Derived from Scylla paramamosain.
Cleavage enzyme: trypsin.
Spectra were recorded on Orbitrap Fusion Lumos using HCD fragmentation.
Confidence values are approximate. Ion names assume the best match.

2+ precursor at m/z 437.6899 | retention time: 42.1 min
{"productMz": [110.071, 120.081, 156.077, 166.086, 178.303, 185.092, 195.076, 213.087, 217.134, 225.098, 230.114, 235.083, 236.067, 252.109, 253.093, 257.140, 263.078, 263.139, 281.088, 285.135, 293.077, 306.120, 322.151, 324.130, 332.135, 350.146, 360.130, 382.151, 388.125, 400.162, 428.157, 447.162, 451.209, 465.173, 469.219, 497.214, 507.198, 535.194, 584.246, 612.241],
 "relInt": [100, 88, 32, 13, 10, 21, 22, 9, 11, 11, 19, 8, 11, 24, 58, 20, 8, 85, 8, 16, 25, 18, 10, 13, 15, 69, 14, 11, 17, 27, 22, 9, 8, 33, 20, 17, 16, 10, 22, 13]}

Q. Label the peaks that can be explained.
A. 110.071 -> Imm-H | 120.081 -> Imm-F | 166.086 -> y1+ | 185.092 -> a2+ | 195.076 -> b2-H2O+ | 213.087 -> b2+ | 225.098 -> int DH-CO | 253.093 -> int DH | 257.140 -> int HF-CO | 263.139 -> y2+ | 285.135 -> int HF | 350.146 -> int PDH | 400.162 -> int DHF | 447.162 -> b4-H2O+ | 465.173 -> b4+ | 497.214 -> int PDHF | 584.246 -> a5+ | 612.241 -> b5+

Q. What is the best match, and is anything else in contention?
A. {"DPDHFPF": 0.90}

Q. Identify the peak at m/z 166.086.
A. Identity of m/z 166.086: y1+ - the last residue (F), charge 1+.

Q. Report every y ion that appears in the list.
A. y1 and y2.